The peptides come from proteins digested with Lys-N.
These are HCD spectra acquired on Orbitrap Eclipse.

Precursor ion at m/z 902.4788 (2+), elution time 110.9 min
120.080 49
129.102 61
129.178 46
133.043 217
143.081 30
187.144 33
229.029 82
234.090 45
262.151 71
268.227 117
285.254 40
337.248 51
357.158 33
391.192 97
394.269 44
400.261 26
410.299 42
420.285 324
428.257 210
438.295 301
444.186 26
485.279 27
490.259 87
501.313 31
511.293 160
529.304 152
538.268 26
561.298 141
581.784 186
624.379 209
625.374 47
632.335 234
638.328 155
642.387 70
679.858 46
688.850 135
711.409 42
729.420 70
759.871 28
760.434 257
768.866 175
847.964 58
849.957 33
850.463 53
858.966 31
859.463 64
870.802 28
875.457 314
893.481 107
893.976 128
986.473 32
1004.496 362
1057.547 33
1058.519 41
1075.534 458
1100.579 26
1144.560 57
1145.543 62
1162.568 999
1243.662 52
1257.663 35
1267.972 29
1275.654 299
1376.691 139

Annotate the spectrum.
262.151 -> y2 +RS | 391.192 -> y3 +E | 490.259 -> y4 +V | 561.298 -> y5 +A | 632.335 -> y6 +A | 760.434 -> y7 +K | 875.457 -> y8 +D | 1004.496 -> y9 +E | 1075.534 -> y10 +A | 538.268 -> y10^2 | 1162.568 -> y11 +S | 581.784 -> y11^2 | 1275.654 -> y12 +L | 638.328 -> y12^2 | 1376.691 -> y13 +T | 688.850 -> y13^2 | 768.866 -> y14^2 +C[Carbamidomethyl] | 268.227 -> b1 +[Myristoyl]-G | 428.257 -> b2 +C[Carbamidomethyl] | 529.304 -> b3 +T | 642.387 -> b4 +L | 729.420 -> b5 +S | 1243.662 -> b10 | 849.957 -> b14^2 | 1058.519 -> y10-NH3 | 1144.560 -> y11-H2O | 1145.543 -> y11-NH3 | 759.871 -> y14-H2O^2 | 511.293 -> b3-H2O | 624.379 -> b4-H2O | 711.409 -> b5-H2O | 400.261 -> a2 | 501.313 -> a3 | 893.481 -> parent-H2O^2 | 143.081 -> int. AA | 133.043 -> C(cam) immonium | 850.463 -> b14^2 iso1 | 893.976 -> parent-H2O^2 iso1

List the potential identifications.
[Myristoyl]-GC[Carbamidomethyl]TLSAEDKAAVERS
Certainty: highly likely